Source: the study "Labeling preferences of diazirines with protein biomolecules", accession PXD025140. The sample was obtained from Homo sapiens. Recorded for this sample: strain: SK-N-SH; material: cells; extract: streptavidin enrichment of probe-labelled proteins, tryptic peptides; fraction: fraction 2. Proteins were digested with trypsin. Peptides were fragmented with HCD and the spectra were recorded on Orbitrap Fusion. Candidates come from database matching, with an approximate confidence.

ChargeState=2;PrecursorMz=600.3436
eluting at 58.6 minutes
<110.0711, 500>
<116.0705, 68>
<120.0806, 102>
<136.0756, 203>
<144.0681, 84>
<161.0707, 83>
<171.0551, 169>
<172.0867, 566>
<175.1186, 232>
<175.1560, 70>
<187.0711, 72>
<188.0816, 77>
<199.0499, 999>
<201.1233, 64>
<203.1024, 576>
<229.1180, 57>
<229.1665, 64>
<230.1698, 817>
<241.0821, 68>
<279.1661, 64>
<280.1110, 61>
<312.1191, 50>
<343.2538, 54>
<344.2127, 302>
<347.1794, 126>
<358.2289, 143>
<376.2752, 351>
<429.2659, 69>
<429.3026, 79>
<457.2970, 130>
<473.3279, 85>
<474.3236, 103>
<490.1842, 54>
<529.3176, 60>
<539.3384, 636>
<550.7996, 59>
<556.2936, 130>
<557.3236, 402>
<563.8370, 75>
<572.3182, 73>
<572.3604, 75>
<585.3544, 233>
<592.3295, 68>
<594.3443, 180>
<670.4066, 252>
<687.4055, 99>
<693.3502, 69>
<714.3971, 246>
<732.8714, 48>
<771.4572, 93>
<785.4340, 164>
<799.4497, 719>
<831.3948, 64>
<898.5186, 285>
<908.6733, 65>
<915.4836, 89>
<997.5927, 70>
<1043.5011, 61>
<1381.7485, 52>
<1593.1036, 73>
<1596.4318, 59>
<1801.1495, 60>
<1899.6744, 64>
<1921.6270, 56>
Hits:
1) (tmt)-QAQIEVVPS, very strong
PTMs: a TMT 6/10/11-plex tag on the N-terminus; Chemical formula: C50[13C]4H91N12[15N]O17; Backbone bonds with an ion: 7 of 8; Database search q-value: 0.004; Taxon: Homo sapiens; Precursor neutral mass: 1198.673 Da; Residues the ladder does not order: P8-S9
Interpreted peaks: 203.1024 y2; 230.1698 intact tag; 358.2289 b1; 429.2659 b2; 557.3236 b3; 670.4066 b4; 771.4572 a5; 799.4497 b5; 898.5186 b6; 997.5927 b7